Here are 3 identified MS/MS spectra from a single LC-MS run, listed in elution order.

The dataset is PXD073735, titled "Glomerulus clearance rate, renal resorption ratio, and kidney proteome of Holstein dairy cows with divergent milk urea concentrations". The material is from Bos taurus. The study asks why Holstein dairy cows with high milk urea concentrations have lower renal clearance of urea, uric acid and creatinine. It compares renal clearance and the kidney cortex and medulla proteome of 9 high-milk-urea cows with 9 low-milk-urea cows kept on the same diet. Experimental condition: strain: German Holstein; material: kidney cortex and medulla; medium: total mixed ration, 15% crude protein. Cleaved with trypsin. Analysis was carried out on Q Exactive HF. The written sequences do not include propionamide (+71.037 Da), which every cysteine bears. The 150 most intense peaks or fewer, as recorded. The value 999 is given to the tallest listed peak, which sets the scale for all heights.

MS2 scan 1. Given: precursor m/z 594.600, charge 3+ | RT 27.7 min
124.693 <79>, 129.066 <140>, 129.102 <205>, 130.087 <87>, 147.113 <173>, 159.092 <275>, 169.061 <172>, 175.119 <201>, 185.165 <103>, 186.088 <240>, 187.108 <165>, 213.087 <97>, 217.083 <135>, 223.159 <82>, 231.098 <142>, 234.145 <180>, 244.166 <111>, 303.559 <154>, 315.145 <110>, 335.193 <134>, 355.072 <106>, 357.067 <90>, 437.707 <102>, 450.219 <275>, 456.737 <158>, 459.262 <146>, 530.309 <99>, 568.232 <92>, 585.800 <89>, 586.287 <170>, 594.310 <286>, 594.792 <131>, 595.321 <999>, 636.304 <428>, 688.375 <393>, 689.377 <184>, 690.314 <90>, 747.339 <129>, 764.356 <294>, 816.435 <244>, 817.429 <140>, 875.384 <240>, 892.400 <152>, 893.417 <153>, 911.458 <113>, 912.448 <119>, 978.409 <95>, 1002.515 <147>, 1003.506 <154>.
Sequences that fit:
#1 VSEETESQQQWDTSK	99%
Identified fragments:
y5	636.304
y6	764.356
y3-H2O++	159.092
y4	450.219
y7-NH3	875.384
y1-H2O	129.102
y2	234.145
y1	147.113
b2	187.108
y3	335.193
y6-NH3	747.339
y7-H2O++	437.707
y1-NH3	130.087

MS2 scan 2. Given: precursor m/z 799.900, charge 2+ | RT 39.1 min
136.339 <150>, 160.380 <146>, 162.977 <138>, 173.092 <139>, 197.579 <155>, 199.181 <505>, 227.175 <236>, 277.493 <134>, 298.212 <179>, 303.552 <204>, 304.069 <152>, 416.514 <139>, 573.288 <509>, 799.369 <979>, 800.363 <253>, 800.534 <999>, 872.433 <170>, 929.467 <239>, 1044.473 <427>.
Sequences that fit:
#1 TAPRM[Oxidation]PGQAEGKDPK	90%
Identified fragments:
b5	573.288
y9	929.467
y8	872.433
b2	173.092

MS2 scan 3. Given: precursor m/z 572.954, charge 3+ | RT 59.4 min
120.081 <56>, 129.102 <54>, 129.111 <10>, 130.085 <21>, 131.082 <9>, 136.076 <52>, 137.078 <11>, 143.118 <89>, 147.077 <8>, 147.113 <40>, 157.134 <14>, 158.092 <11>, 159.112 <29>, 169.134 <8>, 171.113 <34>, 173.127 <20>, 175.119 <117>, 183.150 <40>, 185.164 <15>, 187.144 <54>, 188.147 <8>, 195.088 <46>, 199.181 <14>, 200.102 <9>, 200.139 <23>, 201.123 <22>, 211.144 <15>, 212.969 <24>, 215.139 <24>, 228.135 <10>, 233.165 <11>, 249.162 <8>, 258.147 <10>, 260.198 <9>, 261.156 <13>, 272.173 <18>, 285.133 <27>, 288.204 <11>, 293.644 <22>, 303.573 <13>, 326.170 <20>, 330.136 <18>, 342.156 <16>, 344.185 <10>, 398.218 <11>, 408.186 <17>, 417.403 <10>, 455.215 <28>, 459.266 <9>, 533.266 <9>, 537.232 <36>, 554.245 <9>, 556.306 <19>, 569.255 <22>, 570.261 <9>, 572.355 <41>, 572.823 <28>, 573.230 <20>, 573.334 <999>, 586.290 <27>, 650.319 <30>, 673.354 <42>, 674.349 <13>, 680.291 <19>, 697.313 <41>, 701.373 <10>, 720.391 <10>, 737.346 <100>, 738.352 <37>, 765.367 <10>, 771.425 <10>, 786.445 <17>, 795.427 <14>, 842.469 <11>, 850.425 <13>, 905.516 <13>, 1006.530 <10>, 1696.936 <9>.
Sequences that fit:
#1 GLPIDENQLSLEM[Oxidation]NK	99%
Identified fragments:
y6	737.346
a2	143.118
y1-H2O	129.102
y6-CH4SO	673.354
int PIDENQ	697.313
y1	147.113
y6 13C	738.352
y4	537.232
b2	171.113
y5	650.319
int PIDE	455.215
int PIDEN	569.255
y1-NH3	130.085
int PID	326.170
y3	408.186
y2	261.156
y7	850.425
y13-NH3++	765.367
y2++	131.082
int PIDEN 13C	570.261